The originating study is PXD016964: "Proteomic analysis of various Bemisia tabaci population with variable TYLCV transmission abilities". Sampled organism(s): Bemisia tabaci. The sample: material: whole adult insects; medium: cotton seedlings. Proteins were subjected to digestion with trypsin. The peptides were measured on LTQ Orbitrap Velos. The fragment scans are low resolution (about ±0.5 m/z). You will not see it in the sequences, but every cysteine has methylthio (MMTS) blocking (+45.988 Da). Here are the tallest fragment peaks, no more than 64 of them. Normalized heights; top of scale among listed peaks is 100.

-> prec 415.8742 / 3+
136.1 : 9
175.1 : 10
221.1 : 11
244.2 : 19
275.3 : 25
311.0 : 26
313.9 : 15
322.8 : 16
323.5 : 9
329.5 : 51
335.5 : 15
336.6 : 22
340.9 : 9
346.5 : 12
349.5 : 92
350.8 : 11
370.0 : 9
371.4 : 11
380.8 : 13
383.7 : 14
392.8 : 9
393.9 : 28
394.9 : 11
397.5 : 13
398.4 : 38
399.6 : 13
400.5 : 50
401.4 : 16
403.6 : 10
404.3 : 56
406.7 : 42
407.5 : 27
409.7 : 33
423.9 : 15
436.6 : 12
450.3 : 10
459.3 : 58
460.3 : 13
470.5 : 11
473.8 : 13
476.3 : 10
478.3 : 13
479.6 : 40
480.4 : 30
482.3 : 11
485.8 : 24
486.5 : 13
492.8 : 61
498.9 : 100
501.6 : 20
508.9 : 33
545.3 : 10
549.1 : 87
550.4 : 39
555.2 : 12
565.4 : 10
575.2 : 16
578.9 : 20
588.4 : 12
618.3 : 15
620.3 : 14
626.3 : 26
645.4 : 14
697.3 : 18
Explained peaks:
- 175.1: y1
- 313.9: b6^2
- 329.5: y3
- 346.5: y7^2
- 349.5: b7^2
- 400.5: y4
- 401.4: y4+i
- 423.9: b8^2
- 459.3: b9^2
- 508.9: y10^2
- 549.1: y5
- 555.2: b5
- 620.3: y6
- 697.3: b7
Ranking:
#1 TKPEVAACAPGR	99%
PTMs: only the fixed ones | Theoretical neutral mass: 1244.6006 Da | Precursor mass error: +0.2 ppm | Share of listed intensity explained: 32% | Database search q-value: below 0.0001 | Protein match: Galactokinase (BEMITA_LOCUS3574, A0A9P0A4B1) | Stretches of unproven order: T1-K2, P3-V5, P10-G11